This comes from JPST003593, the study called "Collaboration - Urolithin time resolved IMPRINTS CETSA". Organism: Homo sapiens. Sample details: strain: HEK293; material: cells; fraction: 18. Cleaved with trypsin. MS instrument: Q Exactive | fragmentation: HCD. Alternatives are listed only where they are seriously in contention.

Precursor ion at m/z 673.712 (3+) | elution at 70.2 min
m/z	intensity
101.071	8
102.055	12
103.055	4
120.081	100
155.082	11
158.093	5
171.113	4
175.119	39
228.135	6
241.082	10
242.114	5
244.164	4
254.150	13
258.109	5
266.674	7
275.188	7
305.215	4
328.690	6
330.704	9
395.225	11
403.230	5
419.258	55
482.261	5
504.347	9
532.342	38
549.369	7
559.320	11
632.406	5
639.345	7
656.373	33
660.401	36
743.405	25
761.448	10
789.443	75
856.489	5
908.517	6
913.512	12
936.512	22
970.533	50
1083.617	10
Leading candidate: (tmtpro)-NLQEFLGGLSPGVLDR, 0.99
Modifications: a TMTpro tag on the N-terminus | Chemical formula: C84[13C]7H148N22[15N]2O27 | Matched intensity: 92% | Backbone bonds with an ion: 13 of 15 | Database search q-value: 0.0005 | Species: Homo sapiens | Observed mass: 2018.114 Da
Interpreted peaks: 101.07 -> immonium Q, 102.06 -> immonium E, 120.08 -> immonium F, 155.08 -> int. PG, 158.09 -> y1-NH3, 171.11 -> int. LG, 175.12 -> y1, 228.14 -> int. LGG, 242.11 -> int. SPG, 254.15 -> int. PGV, 258.11 -> int. QE, 305.22 -> whole tag, 328.69 -> y6++, 403.23 -> y3, 419.26 -> b1, 482.26 -> int. PGVLD, 504.35 -> a2, 532.34 -> b2, 559.32 -> y5, 632.41 -> a3, 639.35 -> y6-NH3, 656.37 -> y6, 660.40 -> b3, 743.41 -> y7, 761.45 -> a4, 789.44 -> b4, 856.49 -> y8, 908.52 -> a5, 913.51 -> y9, 936.51 -> b5, 970.53 -> y10, 1083.62 -> y11